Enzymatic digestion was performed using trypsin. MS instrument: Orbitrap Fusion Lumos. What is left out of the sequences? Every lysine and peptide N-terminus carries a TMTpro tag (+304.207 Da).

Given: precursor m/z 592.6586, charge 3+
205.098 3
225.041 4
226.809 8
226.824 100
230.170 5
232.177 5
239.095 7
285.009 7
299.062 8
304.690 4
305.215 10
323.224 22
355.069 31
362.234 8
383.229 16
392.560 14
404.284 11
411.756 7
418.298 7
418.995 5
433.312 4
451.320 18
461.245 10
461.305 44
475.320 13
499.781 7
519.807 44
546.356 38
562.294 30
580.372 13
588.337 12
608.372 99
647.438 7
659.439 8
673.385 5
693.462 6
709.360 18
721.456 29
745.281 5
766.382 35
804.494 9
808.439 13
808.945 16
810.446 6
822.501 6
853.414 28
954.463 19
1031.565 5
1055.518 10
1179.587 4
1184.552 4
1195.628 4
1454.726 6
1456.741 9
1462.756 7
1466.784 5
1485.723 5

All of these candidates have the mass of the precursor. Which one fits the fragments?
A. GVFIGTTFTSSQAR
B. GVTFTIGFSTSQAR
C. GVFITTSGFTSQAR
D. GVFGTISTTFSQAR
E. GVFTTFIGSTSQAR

Candidate C.

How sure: 99%
Peak assignments: 608.372 (b3+), 461.305 (b2+), 766.382 (y7+), 562.294 (y5+), 721.456 (b4+), 853.414 (y8+), 954.463 (y9+), 709.360 (y6+), 580.372 (a3+), 305.215 (cleaved tag), 461.245 (y4+), 1055.518 (y10+), 804.494 (b5-H2O+), 362.234 (b1+), 822.501 (b5+), 693.462 (a4+), 433.312 (a2+), 205.098 (internal-GF)